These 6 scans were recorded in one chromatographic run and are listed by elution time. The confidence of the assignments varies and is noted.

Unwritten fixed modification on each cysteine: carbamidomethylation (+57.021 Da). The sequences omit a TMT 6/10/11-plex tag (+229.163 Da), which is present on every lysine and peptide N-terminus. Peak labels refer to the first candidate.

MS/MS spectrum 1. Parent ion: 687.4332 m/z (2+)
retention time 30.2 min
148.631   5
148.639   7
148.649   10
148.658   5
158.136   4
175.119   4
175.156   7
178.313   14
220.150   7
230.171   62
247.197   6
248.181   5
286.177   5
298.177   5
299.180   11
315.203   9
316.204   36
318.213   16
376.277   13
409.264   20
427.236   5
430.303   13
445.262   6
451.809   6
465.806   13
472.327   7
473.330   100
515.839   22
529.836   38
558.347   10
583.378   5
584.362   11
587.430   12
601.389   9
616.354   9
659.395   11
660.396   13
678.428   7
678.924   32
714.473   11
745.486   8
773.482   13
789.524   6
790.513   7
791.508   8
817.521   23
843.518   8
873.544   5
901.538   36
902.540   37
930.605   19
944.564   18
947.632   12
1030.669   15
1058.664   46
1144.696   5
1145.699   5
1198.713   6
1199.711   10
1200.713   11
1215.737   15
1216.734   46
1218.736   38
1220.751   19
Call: no confident match

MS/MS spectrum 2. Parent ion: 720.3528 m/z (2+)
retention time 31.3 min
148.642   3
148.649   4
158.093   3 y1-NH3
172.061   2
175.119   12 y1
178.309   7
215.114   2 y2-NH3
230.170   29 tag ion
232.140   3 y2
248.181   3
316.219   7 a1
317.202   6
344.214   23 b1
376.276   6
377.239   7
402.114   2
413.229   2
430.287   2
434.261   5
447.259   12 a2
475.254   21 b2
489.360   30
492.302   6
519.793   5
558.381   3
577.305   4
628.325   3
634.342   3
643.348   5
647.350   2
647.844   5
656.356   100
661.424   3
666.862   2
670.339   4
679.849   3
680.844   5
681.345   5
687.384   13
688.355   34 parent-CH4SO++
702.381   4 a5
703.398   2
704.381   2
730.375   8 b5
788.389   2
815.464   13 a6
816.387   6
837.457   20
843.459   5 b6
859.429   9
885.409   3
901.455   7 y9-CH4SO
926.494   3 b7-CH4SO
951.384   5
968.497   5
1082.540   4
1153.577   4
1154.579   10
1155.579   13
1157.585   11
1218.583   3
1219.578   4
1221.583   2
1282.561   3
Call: NMPGTIM(+15.99)AM(+15.99)GR
Estimated probability: 60%

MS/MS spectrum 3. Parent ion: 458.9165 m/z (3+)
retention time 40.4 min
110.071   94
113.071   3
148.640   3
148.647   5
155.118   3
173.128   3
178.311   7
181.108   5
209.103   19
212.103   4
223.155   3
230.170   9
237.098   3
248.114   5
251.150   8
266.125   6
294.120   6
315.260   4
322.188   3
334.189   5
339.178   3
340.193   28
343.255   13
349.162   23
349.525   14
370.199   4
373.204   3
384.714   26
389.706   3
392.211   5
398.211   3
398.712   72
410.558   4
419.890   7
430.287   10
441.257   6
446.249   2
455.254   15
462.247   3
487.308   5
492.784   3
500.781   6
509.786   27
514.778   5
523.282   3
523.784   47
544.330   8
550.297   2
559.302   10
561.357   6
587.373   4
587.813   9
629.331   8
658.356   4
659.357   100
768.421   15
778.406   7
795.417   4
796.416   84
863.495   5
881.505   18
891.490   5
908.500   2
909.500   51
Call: no confident match

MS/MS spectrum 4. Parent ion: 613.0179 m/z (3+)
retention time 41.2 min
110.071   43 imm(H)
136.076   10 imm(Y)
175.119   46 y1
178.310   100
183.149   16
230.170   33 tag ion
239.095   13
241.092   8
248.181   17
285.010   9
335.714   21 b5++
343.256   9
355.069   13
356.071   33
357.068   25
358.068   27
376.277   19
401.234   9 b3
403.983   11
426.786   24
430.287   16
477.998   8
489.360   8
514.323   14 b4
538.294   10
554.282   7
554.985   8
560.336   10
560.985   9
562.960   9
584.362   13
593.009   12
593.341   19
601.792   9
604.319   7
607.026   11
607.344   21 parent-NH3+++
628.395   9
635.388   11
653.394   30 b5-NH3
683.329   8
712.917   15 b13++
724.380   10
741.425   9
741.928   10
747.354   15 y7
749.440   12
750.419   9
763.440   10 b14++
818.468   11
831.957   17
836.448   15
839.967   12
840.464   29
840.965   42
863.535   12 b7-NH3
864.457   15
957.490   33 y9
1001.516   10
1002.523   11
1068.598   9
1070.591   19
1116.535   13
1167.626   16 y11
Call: GGGIRPIPIYGGGTHR
Estimated probability: 45%
Competing matches: GGGLRPIPIYGGGTHR (45%)
Leucine and isoleucine cannot be told apart here.

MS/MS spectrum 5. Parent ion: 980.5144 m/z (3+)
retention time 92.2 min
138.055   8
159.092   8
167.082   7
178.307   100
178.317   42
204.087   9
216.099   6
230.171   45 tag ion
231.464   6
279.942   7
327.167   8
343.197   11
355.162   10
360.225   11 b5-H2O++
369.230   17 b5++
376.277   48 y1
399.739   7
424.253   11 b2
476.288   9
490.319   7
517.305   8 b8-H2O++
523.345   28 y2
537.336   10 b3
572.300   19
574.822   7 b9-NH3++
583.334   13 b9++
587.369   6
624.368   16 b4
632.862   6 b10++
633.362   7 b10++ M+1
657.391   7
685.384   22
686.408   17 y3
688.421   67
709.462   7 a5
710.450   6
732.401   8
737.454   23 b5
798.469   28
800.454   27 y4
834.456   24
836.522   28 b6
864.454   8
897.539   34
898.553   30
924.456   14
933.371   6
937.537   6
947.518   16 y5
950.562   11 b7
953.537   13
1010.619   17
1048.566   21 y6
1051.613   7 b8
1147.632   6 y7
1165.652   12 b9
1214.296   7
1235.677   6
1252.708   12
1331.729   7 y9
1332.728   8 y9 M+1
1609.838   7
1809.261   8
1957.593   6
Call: GHLSLVNTNVDDNPSVTFNYFK
Estimated probability: 99%
Modifications: only the fixed ones
Molecular formula: C127[13C]8H205N31[15N]2O40
Calculated monoisotopic mass: 2938.5231 Da
Residues the ladder does not order: G1-H2, D11-N13, P14-S15

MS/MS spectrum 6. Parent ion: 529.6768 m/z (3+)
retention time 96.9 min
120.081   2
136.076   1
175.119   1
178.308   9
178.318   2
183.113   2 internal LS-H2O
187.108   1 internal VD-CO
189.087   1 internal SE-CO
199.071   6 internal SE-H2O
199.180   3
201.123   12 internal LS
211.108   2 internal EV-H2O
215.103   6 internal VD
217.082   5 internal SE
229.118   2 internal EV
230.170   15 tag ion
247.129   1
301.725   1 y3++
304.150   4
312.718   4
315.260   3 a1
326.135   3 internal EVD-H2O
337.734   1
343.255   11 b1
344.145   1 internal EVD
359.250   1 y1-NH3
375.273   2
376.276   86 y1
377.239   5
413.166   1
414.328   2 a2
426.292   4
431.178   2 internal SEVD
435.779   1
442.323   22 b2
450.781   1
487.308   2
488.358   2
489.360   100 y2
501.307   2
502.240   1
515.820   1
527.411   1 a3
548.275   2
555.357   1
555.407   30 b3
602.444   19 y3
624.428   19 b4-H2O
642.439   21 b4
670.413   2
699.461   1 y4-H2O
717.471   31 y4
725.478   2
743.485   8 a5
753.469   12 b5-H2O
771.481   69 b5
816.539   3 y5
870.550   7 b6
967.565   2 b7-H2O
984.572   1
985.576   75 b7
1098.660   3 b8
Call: IVLSEVDILK
Estimated probability: 99%
Modifications: only the fixed ones
Molecular formula: C68[13C]8H133N13[15N]2O20
Calculated monoisotopic mass: 1586.0060 Da
Residues the ladder does not order: none

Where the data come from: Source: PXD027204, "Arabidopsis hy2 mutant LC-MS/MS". The specimen is from Arabidopsis thaliana. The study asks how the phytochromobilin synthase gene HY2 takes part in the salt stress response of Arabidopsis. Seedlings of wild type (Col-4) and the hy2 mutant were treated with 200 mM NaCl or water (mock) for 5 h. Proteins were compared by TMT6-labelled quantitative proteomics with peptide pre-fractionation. Experimental condition: strain: Col-4; material: seedlings; genotype: wild type; medium: half-strength Murashige and Skoog, 1% sucrose, agar; fraction: 5. The peptides result from digestion with trypsin. Spectra were acquired by HCD fragmentation; the instrument was Orbitrap Fusion Lumos.